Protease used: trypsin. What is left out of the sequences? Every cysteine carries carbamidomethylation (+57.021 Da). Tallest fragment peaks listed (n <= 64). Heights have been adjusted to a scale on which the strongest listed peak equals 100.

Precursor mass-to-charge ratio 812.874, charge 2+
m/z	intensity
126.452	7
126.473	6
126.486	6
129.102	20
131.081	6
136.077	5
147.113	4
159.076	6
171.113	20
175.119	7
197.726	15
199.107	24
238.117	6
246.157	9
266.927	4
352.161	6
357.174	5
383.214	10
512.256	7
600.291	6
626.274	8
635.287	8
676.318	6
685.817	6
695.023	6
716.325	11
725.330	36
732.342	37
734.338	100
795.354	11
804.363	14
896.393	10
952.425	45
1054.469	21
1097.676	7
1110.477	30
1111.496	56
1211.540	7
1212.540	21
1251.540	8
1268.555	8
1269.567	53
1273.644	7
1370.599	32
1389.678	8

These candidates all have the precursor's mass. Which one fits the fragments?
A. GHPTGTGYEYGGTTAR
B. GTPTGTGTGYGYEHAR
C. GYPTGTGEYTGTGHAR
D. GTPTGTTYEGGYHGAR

B - GTPTGTGTGYGYEHAR. Tally of matched b and y ions: 2 for A, 10 for B, 3 for C and 7 for D.

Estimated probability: 99%
Peak assignments: 175.119 is y1 | 246.157 is y2 | 383.214 is y3 | 512.256 is y4 | 732.342 is y6 | 952.425 is y8 | 1211.540 is y11 | 1268.555 is y12 | 159.076 is b2 | 357.174 is b4 | 1251.540 is y12-NH3 | 626.274 is y12-NH3 2+ | 725.330 is y14-NH3 2+ | 238.117 is b3-H2O | 131.081 is a2 | 804.363 is p-NH3 2+ | 136.077 is imm Y